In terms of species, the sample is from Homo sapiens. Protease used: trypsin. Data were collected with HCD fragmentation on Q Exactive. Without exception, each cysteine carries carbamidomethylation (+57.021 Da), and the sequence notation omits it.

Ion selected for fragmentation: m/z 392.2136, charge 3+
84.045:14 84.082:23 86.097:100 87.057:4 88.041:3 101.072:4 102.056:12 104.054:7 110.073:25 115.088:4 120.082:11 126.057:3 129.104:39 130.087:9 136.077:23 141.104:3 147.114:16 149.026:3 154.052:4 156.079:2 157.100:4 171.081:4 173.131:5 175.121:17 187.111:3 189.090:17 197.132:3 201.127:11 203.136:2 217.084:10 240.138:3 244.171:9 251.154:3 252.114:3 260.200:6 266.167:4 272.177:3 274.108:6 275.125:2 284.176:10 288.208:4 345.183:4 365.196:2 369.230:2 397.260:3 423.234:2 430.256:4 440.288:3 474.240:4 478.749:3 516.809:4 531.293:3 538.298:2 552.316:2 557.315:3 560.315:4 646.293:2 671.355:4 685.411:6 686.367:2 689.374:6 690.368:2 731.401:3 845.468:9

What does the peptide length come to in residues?
Residue count: 10.

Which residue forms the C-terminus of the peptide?
Lysine (K).

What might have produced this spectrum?
ISEGVEYIHK (prob. 0.99)

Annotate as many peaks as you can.
147.114,y1
284.176,y2
397.260,y3
560.315,y4
689.374,y5
345.183,y5++
845.468,y7
423.234,y7++
201.127,b2
129.104,y1-H2O
130.087,y1-NH3
671.355,y5-H2O
478.749,y8-H2O++
173.131,a2
157.100,int(GV)
189.090,int(SE-CO)
217.084,int(SE)
251.154,int(IH)
274.108,int(SEG)
84.045,imm E-H2O
84.082,imm K-NH3
86.097,imm L/I
102.056,imm E
110.073,imm H
136.077,imm Y

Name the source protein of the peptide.
Myosin light chain kinase, smooth muscle (MYLK, Q15746), residues 1569 to 1578.

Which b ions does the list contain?
b2.

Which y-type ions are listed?
y1, y2, y3, y4, y5 and y7.